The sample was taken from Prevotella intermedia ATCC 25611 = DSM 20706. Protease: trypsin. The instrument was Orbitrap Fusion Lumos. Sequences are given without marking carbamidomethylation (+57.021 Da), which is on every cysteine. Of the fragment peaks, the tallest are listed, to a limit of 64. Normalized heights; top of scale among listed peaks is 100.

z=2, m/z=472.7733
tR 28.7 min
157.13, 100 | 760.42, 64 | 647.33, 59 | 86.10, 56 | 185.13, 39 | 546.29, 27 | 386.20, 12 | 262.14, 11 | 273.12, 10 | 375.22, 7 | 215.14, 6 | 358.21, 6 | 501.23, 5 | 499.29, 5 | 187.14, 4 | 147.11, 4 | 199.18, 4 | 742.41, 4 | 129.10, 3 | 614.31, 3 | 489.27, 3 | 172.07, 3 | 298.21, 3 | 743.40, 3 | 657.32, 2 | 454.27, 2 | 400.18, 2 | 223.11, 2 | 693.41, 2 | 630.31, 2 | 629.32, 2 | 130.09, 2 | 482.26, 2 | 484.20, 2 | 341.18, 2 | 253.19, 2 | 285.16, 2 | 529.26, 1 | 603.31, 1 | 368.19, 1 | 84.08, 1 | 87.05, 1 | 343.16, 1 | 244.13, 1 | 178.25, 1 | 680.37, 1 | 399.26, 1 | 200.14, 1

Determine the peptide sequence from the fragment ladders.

Charge 2+ and m/z 472.7733 put the neutral mass of the precursor at 943.532 Da.

Stepping through the y ions from the C-terminus, beginning from water plus a proton (19.018):
y1 147.11: +128.09 = K
y2 262.14: +115.03 = D
y3 375.22: +113.08 = L/I
y4 489.27: +114.05 = N
y5 546.29: +57.02 = G
y6 647.33: +101.04 = T
y7 760.42: +113.09 = L/I
The whole peptide (MH+) lies 184.12 above the last y ion, matching possibly A + L/I (order not shown)

b series | from N-terminus | start H+ (1.007):
b2 185.13: +184.12 = possibly A + L/I (order not shown)
b3 298.21: +113.08 = L/I
b4 399.26: +101.05 = T

These steps get as far as (184.12 Da)LTGNLDK, leaving the gaps open. L stands for leucine or isoleucine, which have the same mass.

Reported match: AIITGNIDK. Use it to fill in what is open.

AI accounts for the 184.12 gap (calc. 184.121).
Its calculated mass is 943.534 Da, and the precursor gives 943.532.

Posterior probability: 99%
Fragment matches: y_1 at 147.11 | y_2 at 262.14 | y_3 at 375.22 | y_4 at 489.27 | y_5 at 546.29 | y_6 at 647.33 | y_7 at 760.42 | b_2 at 185.13 | b_3 at 298.21 | b_4 at 399.26 | y_1-H2O at 129.10 | y_1-NH3 at 130.09 | y_2-H2O at 244.13 | y_5-NH3 at 529.26 | y_6-H2O at 629.32 | y_6-NH3 at 630.31 | y_7-H2O at 742.41 | y_7-NH3 at 743.40 | a_2 at 157.13 | int. GN at 172.07 | int. IT-CO at 187.14 | int. IT at 215.14 | int. TGN at 273.12 | int. GNI at 285.16 | int. NID at 343.16 | int. ITGN at 386.20 | int. GNID at 400.18 | Imm-K-NH3 at 84.08 | Imm-L/I at 86.10 | Imm-N at 87.05